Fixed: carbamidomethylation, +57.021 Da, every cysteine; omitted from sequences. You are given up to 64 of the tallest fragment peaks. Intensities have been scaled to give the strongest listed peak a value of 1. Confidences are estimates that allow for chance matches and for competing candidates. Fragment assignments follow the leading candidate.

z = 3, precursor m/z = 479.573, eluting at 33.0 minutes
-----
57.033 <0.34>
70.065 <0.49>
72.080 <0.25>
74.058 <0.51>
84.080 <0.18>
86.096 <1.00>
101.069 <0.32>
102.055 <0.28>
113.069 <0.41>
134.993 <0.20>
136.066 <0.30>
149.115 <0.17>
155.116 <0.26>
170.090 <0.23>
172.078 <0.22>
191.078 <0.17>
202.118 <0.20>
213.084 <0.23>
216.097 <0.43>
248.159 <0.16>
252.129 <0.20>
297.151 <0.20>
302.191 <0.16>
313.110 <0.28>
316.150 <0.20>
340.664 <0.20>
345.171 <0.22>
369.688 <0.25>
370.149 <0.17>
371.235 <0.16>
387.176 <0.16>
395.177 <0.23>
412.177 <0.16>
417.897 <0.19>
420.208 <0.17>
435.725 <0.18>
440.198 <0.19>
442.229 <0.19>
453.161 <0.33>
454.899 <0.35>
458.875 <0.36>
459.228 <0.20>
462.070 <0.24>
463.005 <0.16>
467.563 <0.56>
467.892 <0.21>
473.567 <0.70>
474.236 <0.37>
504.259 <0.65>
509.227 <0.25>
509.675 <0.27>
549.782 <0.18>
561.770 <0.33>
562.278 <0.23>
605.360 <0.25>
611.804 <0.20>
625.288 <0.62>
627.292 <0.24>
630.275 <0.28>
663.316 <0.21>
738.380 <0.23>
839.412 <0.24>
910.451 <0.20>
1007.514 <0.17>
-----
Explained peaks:
m/z 74.058: y1++
m/z 625.288: y5+
m/z 738.380: y6+
m/z 369.688: y6++
m/z 839.412: y7+
m/z 420.208: y7++
m/z 910.451: y8+
m/z 1007.514: y9+
m/z 504.259: y9++
m/z 561.770: y10++
m/z 216.097: b3+
m/z 297.151: b4-H2O+
m/z 412.177: b5-H2O+
m/z 509.227: b6-H2O+
m/z 473.567: p-H2O+++
m/z 316.150: int TVD
m/z 627.292: int PATLN[Deamidated]E
m/z 70.065: imm P
m/z 72.080: imm V
m/z 84.080: imm K-NH3
m/z 86.096: imm L/I
m/z 102.055: imm E
First choice: GGTVDPATLN[Deamidated]EHPK (0.70)
Neutral mass: 1435.697 Da

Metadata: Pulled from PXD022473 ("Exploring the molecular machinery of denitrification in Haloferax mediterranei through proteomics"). Species of origin: Haloferax mediterranei ATCC 33500. The sample: strain: R-4 (ATCC 33500); material: membrane fraction (detergent micelles); genotype: wild type; treatment: anaerobic with 50 mM nitrate (denitrifying); time: 6 days anaerobic incubation; medium: 20% salt water with 0.5% yeast extract; extract: Triton X-100 solubilised membrane proteins; method: reversed-phase peptide LC, positive ESI QTOF, Auto MS/MS. Enzyme: trypsin. Peptides were fragmented with CID.